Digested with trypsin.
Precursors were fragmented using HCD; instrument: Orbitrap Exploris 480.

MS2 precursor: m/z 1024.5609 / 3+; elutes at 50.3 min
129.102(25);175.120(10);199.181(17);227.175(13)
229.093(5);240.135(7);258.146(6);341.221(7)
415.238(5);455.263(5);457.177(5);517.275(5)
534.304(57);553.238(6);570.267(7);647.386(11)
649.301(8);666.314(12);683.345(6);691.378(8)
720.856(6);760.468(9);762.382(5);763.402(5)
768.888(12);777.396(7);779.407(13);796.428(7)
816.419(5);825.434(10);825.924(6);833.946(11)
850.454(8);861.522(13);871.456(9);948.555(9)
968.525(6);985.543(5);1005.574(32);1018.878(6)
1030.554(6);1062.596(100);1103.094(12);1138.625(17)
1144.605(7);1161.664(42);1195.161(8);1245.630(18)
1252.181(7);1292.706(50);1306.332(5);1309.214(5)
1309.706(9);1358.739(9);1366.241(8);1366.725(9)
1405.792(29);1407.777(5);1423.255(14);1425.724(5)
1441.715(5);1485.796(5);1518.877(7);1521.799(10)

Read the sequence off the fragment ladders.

The precursor's neutral mass is 3070.661 Da, given m/z 1024.5609 and charge 3+.

Start at 19.018 (water plus a proton) and follow the y series from the C-terminus:
y1 175.120: +156.102 = R
y? 534.304: +359.184 = an unread stretch
y? 647.386: +113.082 = L/I
y? 760.468: +113.082 = L/I
y? 861.522: +101.054 = T
y? 948.555: +87.033 = S
y? 1005.574: +57.019 = G
y? 1062.596: +57.022 = G
y? 1161.664: +99.068 = V
y? 1292.706: +131.042 = M
y? 1405.792: +113.086 = L/I
y? 1518.877: +113.085 = L/I
Subtracting the last y ion from MH+: 1552.79 = an unread stretch

Take a proton (1.007) as the start and read the b series from the N-terminus:
b2 227.175: +226.168 = possibly L/I + L/I
b3 341.221: +114.046 = N
b4 455.263: +114.042 = N
b6 683.345: +228.082 = possibly M + P, or N + N (order not shown)
b7 796.428: +113.083 = L/I

Given the precursor mass, the b ion at 796.428 and the y ion at 1518.877 break bonds that are 757.37 apart: an unread stretch

What the steps support is {226.168}NN{228.082}L{757.37}LLMVGGSTLL{359.184}R; they leave the rest open. Leu and Ile weigh the same, so both are written L.

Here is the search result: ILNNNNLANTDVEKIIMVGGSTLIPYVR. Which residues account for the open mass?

IL accounts for the 226.168 gap (calc. 226.168).
NN accounts for the 228.082 gap (calc. 228.086).
ANTDVEK accounts for the 757.37 gap (calc. 757.361).
PYV accounts for the 359.184 gap (calc. 359.185).
Peptide mass: 3070.649 Da (calculated).

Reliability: 99%
Fragment ions:
175.120: y(1)
199.181: a(2)
227.175: b(2)
229.093: int NN
240.135: int EK-H2O
258.146: int EK
341.221: b(3)
455.263: b(4)
457.177: int NNNN
517.275: y(4)-NH3
534.304: y(4)
647.386: y(5)
666.314: b(6)-NH3
683.345: b(6)
760.468: y(6)
768.888: b(14)-NH3^2
777.396: b(14)^2
779.407: b(7)-NH3
796.428: b(7)
825.434: b(15)-NH3^2
833.946: b(15)^2
850.454: b(8)-NH3
861.522: y(7)
948.555: y(8)
1005.574: y(9)
1018.878: prec-NH3^3
1062.596: y(10)
1103.094: y(20)^2
1138.625: y(21)^2
1161.664: y(11)
1195.161: y(22)^2
1252.181: y(23)^2
1292.706: y(12)
1309.214: y(24)^2
1309.706: b(25)-NH3^2
1366.241: y(25)^2
1405.792: y(13)
1423.255: y(26)^2
1425.724: b(13)
1518.877: y(14)
Further peaks fit a co-eluting peptide: LPFGLYITNSVQEEIGLR (2+, m/z 1025.06): b(4) 415.238, b(6) 691.378, y(9) 1030.554, y(10) 1144.605, y(12) 1358.739, y(13) 1521.799